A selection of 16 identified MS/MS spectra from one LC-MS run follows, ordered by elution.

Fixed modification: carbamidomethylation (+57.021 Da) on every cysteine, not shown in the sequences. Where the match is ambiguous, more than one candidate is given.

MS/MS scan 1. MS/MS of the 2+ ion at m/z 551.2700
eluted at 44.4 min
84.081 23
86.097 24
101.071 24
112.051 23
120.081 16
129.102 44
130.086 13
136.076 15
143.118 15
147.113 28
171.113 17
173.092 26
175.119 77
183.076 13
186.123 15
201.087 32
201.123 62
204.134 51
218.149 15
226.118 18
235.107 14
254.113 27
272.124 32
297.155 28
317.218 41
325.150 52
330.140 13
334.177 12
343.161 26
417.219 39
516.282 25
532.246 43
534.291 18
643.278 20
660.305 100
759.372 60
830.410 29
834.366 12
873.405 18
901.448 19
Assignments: 175.119 y1 +R, 417.219 y4 +GAN, 532.246 y5 +D, 660.305 y6 +Q, 759.372 y7 +V, 830.410 y8 +A, 901.448 y9 +A, 201.087 b2 +EA, 272.124 b3 +A, 343.161 b4 +A, 643.278 y6-17, 183.076 b2-18, 254.113 b3-18, 325.150 b4-18, 173.092 a2, 143.118 int. AV-28, 171.113 int. AV, 101.071 imm(Q)
Rank 1: EAAAVQDGANR
Probability: 0.99

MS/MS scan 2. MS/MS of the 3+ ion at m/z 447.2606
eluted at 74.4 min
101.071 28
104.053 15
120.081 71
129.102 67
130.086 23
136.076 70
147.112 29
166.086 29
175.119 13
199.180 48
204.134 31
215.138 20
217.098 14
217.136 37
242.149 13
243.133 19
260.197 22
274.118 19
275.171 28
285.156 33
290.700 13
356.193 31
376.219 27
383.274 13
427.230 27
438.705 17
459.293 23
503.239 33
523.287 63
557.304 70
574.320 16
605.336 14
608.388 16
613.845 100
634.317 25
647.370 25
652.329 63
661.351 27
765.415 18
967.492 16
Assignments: 147.112 y1 +K, 260.197 y2 +L, 459.293 y4 +AQ, 574.320 y5 +D, 661.351 y6 +S, 557.304 y10^2, 613.845 y11^2 +L, 383.274 b3 +LLR, 608.388 b5 +PQ, 129.102 y1-18, 130.086 y1-17, 605.336 y11-17^2, 199.180 a2, 101.071 imm(Q)
Rank 1: LLRPQASDAQLK
Probability: 0.99

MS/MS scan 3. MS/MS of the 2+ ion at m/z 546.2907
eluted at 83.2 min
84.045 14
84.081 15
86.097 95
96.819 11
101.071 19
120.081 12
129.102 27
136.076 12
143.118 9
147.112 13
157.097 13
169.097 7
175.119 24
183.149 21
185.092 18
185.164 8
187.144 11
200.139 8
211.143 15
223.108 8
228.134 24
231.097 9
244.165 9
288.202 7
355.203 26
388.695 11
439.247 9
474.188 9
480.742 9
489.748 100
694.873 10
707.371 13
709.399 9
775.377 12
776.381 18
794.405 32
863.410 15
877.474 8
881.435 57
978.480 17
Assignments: 147.112 y1 +K, 244.165 y2 +P, 707.371 y7, 794.405 y8 +S, 881.435 y9 +S, 978.480 y10 +P, 489.748 y10^2, 211.143 b2 +LP, 129.102 y1-18, 480.742 y10-18^2, 183.149 a2, 157.097 int. PS-28, 185.092 int. PS, 84.081 imm(K-17), 86.097 imm(L/I), 120.081 imm(F)
Rank 1: LPSSGTFTGPK
Probability: 0.99

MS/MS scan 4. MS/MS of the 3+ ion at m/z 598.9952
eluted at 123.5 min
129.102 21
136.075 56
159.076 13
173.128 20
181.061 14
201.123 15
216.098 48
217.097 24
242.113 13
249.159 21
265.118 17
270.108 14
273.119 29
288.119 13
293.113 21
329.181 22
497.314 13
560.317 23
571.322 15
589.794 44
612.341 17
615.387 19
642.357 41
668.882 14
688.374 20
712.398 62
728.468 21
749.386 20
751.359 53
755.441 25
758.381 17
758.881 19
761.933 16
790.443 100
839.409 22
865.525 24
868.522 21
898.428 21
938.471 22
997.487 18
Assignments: 615.387 y5, 728.468 y6 +I, 865.525 y7 +H, 497.314 y8^2 +K, 612.341 y10^2 +DD, 668.882 y11^2 +I, 712.398 y12^2 +S, 761.933 y13^2 +V, 790.443 y14^2 +G, 216.098 b2 +SQ, 273.119 b3 +G
Rank 1: SQGVSIDDKHIEVIVR
Probability: 0.99
Apparently also in the isolation window: SLQLIATPTPR [z=2] - 201.123 b2, 329.181 b3, 571.322 y5, 642.357 y6, 755.441 y7, 868.522 y8

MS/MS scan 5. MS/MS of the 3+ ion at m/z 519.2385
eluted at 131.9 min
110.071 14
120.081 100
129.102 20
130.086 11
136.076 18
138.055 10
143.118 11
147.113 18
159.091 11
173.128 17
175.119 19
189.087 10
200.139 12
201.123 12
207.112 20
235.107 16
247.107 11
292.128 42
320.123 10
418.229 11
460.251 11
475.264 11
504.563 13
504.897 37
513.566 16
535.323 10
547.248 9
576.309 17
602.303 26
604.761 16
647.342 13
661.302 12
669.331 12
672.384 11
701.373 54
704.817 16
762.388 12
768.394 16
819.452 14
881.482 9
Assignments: 147.113 y1 +K, 475.264 y4 +GDR, 576.309 y5 +T, 762.388 y6 +W, 547.248 y9^2 +DTD, 604.761 y10^2 +D, 661.302 y11^2 +I, 704.817 y12^2 +S, 235.107 b2 +FS, 129.102 y1-18, 130.086 y1-17, 207.112 a2, 513.566 precursor-17^3, 120.081 imm(F), 159.091 imm(W)
Rank 1: FSIDDTDWTGDRK
Probability: 0.99
Apparently also in the isolation window: SGRPVDGVIHFAGLK [z=3] - 535.323 y5, 669.331 b7, 672.384 y6, 768.394 b8, 881.482 b9

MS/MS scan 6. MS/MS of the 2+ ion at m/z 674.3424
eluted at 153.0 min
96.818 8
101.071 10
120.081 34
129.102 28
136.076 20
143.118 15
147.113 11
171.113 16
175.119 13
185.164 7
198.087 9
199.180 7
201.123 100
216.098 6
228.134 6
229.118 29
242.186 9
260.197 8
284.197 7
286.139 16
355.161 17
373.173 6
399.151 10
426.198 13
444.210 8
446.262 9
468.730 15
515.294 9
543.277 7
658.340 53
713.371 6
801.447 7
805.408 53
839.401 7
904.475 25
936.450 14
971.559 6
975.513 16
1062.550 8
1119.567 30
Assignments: 147.113 y1 +K, 260.197 y2 +L, 446.262 y4 +AD, 658.340 y6 +PD, 805.408 y7 +F, 904.475 y8 +V, 975.513 y9 +A, 1062.550 y10 +S, 1119.567 y11 +G, 229.118 b2 +DI, 286.139 b3 +G, 373.173 b4 +S, 444.210 b5 +A, 543.277 b6 +V, 129.102 y1-18, 242.186 y2-18, 355.161 b4-18, 426.198 b5-18, 201.123 a2, 143.118 int. IG-28, 171.113 int. IG, 198.087 int. GSA-18, 216.098 int. GSA, 399.151 int. PDAD, 120.081 imm(F)
Rank 1: DIGSAVFPDADLK
Probability: 0.99

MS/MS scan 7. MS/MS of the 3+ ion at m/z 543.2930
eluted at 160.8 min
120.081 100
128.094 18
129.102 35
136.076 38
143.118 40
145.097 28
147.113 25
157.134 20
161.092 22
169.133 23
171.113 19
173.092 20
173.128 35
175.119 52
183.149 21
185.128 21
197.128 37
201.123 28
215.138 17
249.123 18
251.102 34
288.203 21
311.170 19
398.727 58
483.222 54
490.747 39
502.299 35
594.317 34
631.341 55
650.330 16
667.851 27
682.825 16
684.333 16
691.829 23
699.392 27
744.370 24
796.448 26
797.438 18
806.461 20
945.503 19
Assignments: 175.119 y1 +R, 288.203 y2 +I, 502.299 y4 +DV, 631.341 y5 +E, 945.503 y9, 173.092 b2 +TA, 145.097 a2
Rank 1: TAPVNLSGGSLEDVIR
Probability: 0.90

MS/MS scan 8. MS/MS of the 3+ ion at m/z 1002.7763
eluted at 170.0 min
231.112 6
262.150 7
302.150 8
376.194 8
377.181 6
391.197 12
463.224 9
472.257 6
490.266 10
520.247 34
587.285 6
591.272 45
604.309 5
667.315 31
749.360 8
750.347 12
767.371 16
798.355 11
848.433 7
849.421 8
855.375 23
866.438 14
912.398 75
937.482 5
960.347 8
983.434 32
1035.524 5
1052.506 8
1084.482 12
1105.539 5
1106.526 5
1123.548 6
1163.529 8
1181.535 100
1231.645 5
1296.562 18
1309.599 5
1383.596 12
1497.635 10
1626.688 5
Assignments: 262.150 y2 +SR, 376.194 y3 +N, 463.224 y4 +S, 520.247 y5 +G, 667.315 y6 +F, 798.355 y7 +M, 855.375 y8 +G, 912.398 y9 +G, 983.434 y10 +A, 1084.482 y11 +T, 1181.535 y12 +P, 591.272 y12^2, 1296.562 y13 +D, 1383.596 y14 +S, 1497.635 y15 +N, 1626.688 y16 +E, 391.197 b4, 490.266 b5 +V, 604.309 b6 +N, 767.371 b7 +Y, 866.438 b8 +V, 937.482 b9 +A, 1052.506 b10 +D, 1123.548 b11 +A, 1309.599 b13 +GE, 231.112 b2-18, 302.150 b3-18, 472.257 b5-18, 587.285 b6-17, 749.360 b7-18, 750.347 b7-17, 848.433 b8-18, 1105.539 b11-18, 1163.529 b12-17, 377.181 int. VNY
Rank 1: FTAAVNYVADAGEAENSDPTAGGMFGSNSR
Probability: 0.99

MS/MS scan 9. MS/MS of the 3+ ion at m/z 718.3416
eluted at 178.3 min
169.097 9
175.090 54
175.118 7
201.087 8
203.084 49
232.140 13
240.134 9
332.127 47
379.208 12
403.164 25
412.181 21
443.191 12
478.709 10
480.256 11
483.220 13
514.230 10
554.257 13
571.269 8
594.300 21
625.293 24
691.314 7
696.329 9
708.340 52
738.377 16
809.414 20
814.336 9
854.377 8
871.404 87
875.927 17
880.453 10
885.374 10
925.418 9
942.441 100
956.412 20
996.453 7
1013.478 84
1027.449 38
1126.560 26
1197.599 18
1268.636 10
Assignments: 175.118 y1 +R, 232.140 y2 +G, 379.208 y3 +F, 480.256 y4 +T, 594.300 y5 +N, 708.340 y6 +N, 871.404 y7 +Y, 942.441 y8 +A, 1013.478 y9 +A, 1126.560 y10 +L, 1197.599 y11 +A, 1268.636 y12 +A, 875.927 y18^2, 203.084 b2 +AM, 332.127 b3 +E, 403.164 b4 +A, 814.336 b9, 885.374 b10 +A, 956.412 b11 +A, 1027.449 b12 +A, 691.314 y6-17, 854.377 y7-17, 925.418 y8-17, 996.453 y9-17, 175.090 a2, 169.097 int. AP, 201.087 int. EA, 240.134 int. APA, 412.181 int. PAAGD, 483.220 int. PAAGDA
Rank 1: AMEAPAAGDAAALAAYNNTFGR
Probability: 0.99

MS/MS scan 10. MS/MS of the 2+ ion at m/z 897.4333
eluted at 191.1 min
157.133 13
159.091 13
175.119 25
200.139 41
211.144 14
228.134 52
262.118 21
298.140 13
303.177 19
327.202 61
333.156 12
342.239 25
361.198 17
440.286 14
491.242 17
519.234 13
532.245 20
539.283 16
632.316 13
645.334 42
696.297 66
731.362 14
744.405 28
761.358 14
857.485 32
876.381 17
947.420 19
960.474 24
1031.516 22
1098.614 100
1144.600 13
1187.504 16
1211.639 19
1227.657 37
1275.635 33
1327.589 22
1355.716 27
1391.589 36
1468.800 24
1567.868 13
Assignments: 175.119 y1 +R, 303.177 y3 +GA, 532.245 y5 +ND, 645.334 y6 +L, 744.405 y7 +V, 857.485 y8 +L, 1275.635 y12, 731.362 y13^2 +W, 262.118 b3 +GFG, 333.156 b4 +A, 519.234 b5 +W, 1211.639 y12-64, 491.242 a5, 327.202 int. VLN, 440.286 int. LVLN, 159.091 imm(W)
Rank 1: GFGAWGDM(+15.99)VLVLNDGAR
Probability: 0.99

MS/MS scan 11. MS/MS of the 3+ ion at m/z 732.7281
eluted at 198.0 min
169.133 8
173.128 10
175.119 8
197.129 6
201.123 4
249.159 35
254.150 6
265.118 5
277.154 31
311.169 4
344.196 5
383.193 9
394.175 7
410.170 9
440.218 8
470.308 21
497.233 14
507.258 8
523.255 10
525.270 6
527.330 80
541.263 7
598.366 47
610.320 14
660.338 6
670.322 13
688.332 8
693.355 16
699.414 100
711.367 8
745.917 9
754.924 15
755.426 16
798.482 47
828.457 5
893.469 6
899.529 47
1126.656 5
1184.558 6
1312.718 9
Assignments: 175.119 y1 +R, 470.308 y4 +PVV, 527.330 y5 +G, 598.366 y6 +A, 699.414 y7 +T, 798.482 y8 +V, 899.529 y9 +T, 1126.656 y11 +NL, 1312.718 y13 +GE, 754.924 y15^2 +PV, 828.457 y16^2 +F, 277.154 b2 +LY, 440.218 b3 +Y, 541.263 b4 +T, 688.332 b5 +F, 1184.558 b10, 745.917 y15-18^2, 523.255 b4-18, 670.322 b5-18, 249.159 a2, 660.338 a5, 169.133 int. PV-28, 173.128 int. TV-28, 197.129 int. PV, 201.123 int. TV, 254.150 int. PVG, 265.118 int. YT, 344.196 int. FPV, 383.193 int. PVGE, 497.233 int. PVGEN, 610.320 int. PVGENL, 755.426 y15^2 iso1
Rank 1: LYYTFPVGENLTVTAGPVVR
Probability: 0.99

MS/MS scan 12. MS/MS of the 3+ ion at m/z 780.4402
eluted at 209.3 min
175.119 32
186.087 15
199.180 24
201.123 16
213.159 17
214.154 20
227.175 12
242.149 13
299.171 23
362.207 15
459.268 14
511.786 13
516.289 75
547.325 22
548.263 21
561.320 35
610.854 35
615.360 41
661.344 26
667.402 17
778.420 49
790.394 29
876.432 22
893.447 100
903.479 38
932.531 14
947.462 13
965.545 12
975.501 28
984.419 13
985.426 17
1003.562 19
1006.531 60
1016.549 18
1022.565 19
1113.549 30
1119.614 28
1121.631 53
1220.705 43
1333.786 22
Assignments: 175.119 y1 +R, 459.268 y4 +ANV, 516.289 y5 +G, 615.360 y6 +V, 778.420 y7 +Y, 893.447 y8 +D, 1006.531 y9 +I, 1119.614 y10 +L, 227.175 b2 +LL, 965.545 b8, 1022.565 b9 +G, 511.786 b9^2, 1121.631 b10 +V, 561.320 b10^2, 1220.705 b11 +V, 610.854 b11^2, 1333.786 b12 +L, 667.402 b12^2, 876.432 y8-17, 199.180 a2, 186.087 int. AN, 213.159 int. VL
Rank 1: LLEQRPLDGVVLIDYVGANVR
Probability: 0.99

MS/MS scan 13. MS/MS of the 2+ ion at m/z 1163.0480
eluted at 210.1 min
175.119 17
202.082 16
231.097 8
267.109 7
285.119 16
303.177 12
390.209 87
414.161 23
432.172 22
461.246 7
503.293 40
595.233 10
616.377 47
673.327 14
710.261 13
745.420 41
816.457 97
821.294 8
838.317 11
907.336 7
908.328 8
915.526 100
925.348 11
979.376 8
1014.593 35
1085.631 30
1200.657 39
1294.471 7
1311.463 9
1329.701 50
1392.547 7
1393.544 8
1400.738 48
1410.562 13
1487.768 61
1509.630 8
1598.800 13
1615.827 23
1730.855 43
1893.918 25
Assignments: 175.119 y1 +R, 303.177 y2 +Q, 390.209 y3 +S, 503.293 y4 +I, 616.377 y5 +L, 745.420 y6 +E, 816.457 y7 +A, 915.526 y8 +V, 1014.593 y9 +V, 1085.631 y10 +A, 1200.657 y11 +D, 1329.701 y12 +E, 1400.738 y13 +A, 1487.768 y14 +S, 1615.827 y15 +Q, 1730.855 y16 +D, 1893.918 y17 +Y, 202.082 b2 +NS, 432.172 b4 +TE, 595.233 b5 +Y, 710.261 b6 +D, 838.317 b7 +Q, 925.348 b8 +S, 1410.562 b13, 1509.630 b14 +V, 1598.800 y15-17, 285.119 b3-18, 414.161 b4-18, 821.294 b7-17, 907.336 b8-18, 908.328 b8-17, 1294.471 b12-17, 1392.547 b13-18, 1393.544 b13-17, 231.097 int. TE
Rank 1: NSTEYDQSAEDAVVAELISQR
Probability: 0.99

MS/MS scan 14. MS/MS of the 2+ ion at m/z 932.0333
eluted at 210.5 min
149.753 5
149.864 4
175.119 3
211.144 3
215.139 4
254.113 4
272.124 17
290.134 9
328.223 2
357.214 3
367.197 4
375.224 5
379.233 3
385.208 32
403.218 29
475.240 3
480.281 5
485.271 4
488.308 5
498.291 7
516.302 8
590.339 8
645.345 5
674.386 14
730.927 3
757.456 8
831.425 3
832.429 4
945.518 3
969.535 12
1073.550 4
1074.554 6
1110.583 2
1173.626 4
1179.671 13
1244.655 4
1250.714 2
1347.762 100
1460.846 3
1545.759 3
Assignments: 175.119 y1 +R, 757.456 y7, 969.535 y9 +PD, 485.271 y9^2, 1179.671 y11 +PL, 590.339 y11^2, 1250.714 y12 +A, 1347.762 y13 +P, 674.386 y13^2, 1460.846 y14 +I, 730.927 y14^2, 290.134 b3 +STT, 403.218 b4 +L, 516.302 b5 +I, 272.124 b3-18, 385.208 b4-18, 498.291 b5-18, 375.224 a4, 488.308 a5, 211.144 int. IP, 215.139 int. TL, 328.223 int. TLI, 379.233 int. IPAP
Rank 1: STTLIPAPLPDGIVEAIR
Probability: 0.90

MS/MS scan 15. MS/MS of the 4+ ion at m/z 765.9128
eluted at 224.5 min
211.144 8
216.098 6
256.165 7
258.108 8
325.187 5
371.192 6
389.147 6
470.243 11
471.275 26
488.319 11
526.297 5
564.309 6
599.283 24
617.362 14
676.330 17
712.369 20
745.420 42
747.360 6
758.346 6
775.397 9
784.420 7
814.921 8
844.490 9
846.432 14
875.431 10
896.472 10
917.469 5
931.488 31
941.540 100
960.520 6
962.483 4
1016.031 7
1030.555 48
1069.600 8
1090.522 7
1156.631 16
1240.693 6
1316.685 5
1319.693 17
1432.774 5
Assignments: 488.319 y4, 617.362 y5 +E, 745.420 y6 +Q, 844.490 y7 +V, 941.540 y8 +P, 471.275 y8^2, 1069.600 y9 +Q, 1156.631 y10 +S, 1319.693 y11 +Y, 1432.774 y12 +I, 1016.031 y17^2, 256.165 b3 +IAA, 784.420 b8, 931.488 b9 +F, 1030.555 b10 +V, 564.309 b11^2 +P, 1240.693 b12 +L, 814.921 b15^2 +MQE, 526.297 y9-18^2, 211.144 int. PL, 216.098 int. SQ, 258.108 int. QE, 325.187 int. QPV, 371.192 int. QEI, 389.147 int. MQE, 470.243 int. PLMQ, 599.283 int. PLMQE, 712.369 int. PLMQEI
Rank 1: IAAVGKDEFVPLMQEIYSQPVQESLIR
Probability: 0.90

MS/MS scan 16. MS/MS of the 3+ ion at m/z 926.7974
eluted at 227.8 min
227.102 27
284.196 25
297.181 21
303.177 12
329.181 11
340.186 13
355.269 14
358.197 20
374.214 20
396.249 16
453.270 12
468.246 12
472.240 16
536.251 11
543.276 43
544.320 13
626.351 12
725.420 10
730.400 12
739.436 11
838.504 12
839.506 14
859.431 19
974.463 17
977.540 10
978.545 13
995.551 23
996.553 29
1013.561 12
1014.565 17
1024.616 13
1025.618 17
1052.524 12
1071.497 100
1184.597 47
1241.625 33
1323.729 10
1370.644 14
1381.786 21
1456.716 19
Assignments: 1071.497 y9, 536.251 y9^2, 1370.644 y12 +DAL, 358.197 b3 +(+42.01)-TTL, 472.240 b4 +N, 543.276 b5 +A, 227.102 b2-18, 340.186 b3-18, 329.181 int. TLN, 468.246 int. PEAAV
Rank 1: (+42.01)-TTLNAPEAAVVEGLDALPDFTTEAYK
Probability: 0.90

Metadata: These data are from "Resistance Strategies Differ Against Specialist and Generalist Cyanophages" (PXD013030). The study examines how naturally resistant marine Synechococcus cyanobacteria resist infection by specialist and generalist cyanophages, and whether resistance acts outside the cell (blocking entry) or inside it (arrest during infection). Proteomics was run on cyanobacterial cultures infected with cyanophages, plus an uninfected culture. The peptides come from proteins digested with trypsin. The instrument in this experiment was Q Exactive; ions were fragmented by HCD.